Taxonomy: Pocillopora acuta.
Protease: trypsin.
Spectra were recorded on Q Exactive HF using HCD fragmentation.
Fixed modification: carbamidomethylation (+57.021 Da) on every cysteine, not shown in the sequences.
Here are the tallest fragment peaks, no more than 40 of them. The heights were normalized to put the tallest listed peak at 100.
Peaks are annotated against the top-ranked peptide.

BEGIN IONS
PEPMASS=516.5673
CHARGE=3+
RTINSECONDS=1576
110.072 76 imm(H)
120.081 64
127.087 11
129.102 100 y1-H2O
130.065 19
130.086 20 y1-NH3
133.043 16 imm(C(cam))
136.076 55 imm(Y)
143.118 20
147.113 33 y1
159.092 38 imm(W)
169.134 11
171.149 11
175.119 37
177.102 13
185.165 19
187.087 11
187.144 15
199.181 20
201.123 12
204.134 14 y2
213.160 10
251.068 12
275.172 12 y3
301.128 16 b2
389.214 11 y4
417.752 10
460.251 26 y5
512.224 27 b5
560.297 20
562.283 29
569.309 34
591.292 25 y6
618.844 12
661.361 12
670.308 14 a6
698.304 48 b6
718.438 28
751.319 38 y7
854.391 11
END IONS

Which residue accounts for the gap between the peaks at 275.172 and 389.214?
The residue mass of asparagine (N) is 114.043, which matches the gap of 114.042.

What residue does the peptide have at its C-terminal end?
K, that is, lysine.

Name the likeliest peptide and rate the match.
HYGPGWVCMANAGK (prob. 0.99)

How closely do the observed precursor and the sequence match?
m/z calculated: 516.5676. Resulting error: -0.6 ppm.

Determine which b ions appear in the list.
b2, b5 and b6.

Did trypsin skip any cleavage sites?
No site was missed.